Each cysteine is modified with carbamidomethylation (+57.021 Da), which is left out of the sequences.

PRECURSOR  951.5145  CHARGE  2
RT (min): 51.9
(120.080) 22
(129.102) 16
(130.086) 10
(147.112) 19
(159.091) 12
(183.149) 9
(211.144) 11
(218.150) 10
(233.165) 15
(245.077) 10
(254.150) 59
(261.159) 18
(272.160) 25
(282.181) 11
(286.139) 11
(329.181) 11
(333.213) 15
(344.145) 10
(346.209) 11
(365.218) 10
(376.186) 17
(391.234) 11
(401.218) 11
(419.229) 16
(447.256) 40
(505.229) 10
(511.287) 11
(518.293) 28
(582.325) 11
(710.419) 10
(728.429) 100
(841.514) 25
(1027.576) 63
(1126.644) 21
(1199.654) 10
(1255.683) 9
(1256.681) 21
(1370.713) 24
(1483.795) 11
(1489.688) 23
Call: GTIFLDEVGELPLATQAK (confidence 0.99)
Modifications: none
Formula: C86H140N20O28
Calculated monoisotopic mass: 1901.0146 Da
Intensity explained: 88%
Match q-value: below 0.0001
Observed mass: 1901.014 Da
Stretches of unproven order: G1-I3, G9-E10, P12-L13
Peaks accounted for:
(120.080) 22 <imm(F)>
(129.102) 16 <y1-H2O>
(130.086) 10 <y1-NH3>
(147.112) 19 <y1>
(159.091) 12 <n/a>
(183.149) 9 <int(LP-CO)>
(211.144) 11 <int(LP)>
(218.150) 10 <y2>
(233.165) 15 <int(IF-CO)>
(245.077) 10 <int(DE)>
(254.150) 59 <b3-H2O>
(261.159) 18 <int(IF)>
(272.160) 25 <b3>
(282.181) 11 <int(PLA)>
(286.139) 11 <int(EVG)>
(329.181) 11 <y3-NH3>
(333.213) 15 <n/a>
(344.145) 10 <int(DEV)>
(346.209) 11 <y3>
(365.218) 10 <n/a>
(376.186) 17 <int(FLD)>
(391.234) 11 <a4>
(401.218) 11 <b4-H2O>
(419.229) 16 <b4>
(447.256) 40 <y4>
(505.229) 10 <int(FLDE)>
(511.287) 11 <int(PLATQ)>
(518.293) 28 <y5>
(582.325) 11 <int(PLATQA)>
(710.419) 10 <y7-H2O>
(728.429) 100 <y7>
(841.514) 25 <y8>
(1027.576) 63 <y10>
(1126.644) 21 <y11>
(1199.654) 10 <n/a>
(1255.683) 9 <y12>
(1256.681) 21 <n/a>
(1370.713) 24 <y13>
(1483.795) 11 <y14>
(1489.688) 23 <n/a>

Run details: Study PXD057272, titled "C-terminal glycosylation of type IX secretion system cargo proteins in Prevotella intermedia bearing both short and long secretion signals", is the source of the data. Biological source: Prevotella intermedia ATCC 25611 = DSM 20706. Sample details: strain: ATCC 25611; medium: brain-heart infusion and tryptic soy broth with hemin, vitamin K and cysteine; time: 24 h growth. enzyme=trypsin. Instrument for these spectra: Orbitrap Fusion Lumos.